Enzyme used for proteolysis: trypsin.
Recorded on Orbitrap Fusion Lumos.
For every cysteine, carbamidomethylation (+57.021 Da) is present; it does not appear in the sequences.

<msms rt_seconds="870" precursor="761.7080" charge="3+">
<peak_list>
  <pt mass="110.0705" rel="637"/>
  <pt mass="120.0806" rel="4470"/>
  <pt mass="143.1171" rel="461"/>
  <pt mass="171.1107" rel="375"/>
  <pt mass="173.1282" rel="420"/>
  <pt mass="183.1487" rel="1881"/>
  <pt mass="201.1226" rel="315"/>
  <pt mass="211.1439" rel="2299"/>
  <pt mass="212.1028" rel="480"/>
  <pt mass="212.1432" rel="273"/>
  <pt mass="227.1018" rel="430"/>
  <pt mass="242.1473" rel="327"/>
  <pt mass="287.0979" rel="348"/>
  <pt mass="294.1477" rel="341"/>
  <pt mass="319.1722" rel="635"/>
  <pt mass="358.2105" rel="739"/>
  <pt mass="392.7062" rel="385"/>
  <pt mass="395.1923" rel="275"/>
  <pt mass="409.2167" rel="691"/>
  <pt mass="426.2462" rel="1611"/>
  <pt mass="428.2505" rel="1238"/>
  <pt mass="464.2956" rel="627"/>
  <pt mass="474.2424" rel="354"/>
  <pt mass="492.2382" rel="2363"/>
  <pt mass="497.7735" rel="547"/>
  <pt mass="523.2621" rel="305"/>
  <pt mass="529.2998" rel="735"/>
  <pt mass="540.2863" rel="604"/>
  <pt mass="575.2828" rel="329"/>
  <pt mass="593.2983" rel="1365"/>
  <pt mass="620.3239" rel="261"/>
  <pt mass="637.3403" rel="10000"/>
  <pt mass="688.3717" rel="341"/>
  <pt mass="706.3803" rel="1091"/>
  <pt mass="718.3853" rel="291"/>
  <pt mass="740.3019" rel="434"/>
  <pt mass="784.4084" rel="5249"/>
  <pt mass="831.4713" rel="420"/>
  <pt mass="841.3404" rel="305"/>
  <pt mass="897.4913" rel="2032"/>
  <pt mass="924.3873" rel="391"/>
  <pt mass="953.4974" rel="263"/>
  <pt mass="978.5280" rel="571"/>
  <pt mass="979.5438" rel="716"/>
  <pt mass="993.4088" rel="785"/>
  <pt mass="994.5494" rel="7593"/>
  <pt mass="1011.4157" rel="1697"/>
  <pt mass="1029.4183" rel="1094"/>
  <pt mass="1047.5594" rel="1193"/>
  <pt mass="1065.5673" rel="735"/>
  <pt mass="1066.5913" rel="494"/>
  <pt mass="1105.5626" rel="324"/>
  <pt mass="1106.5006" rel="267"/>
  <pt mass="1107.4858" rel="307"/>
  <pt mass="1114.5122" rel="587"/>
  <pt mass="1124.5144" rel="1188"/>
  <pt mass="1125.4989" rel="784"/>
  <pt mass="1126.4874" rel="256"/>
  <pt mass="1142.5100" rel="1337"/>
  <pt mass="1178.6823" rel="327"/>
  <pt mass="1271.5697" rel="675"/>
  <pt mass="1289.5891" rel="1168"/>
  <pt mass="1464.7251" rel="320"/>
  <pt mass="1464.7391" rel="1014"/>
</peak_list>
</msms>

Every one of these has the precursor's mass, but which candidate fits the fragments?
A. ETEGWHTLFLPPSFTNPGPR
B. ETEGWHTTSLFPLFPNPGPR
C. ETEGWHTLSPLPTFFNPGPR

Selected: B, ETEGWHTTSLFPLFPNPGPR.

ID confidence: high
Labelled peaks:
110.0705  imm H
120.0806  imm F
173.1282  int SL-CO
183.1487  int PL-CO
201.1226  int SL
211.1439  int PL
212.1028  int PN
319.1722  y6++
358.2105  int LFP
392.7062  y7++
409.2167  y4-NH3+
426.2462  y4+
497.7735  y9++
523.2621  y5-NH3+
540.2863  y5+
620.3239  y6-NH3+
637.3403  y6+
740.3019  b6+
784.4084  y7+
841.3404  b7+
897.4913  y8+
924.3873  b8-H2O+
953.4974  y17-H2O++
994.5494  y9+
1011.4157  b9-H2O+
1029.4183  b9+
1114.5122  a10+
1124.5144  b10-H2O+
1142.5100  b10+
1271.5697  b11-H2O+
1289.5891  b11+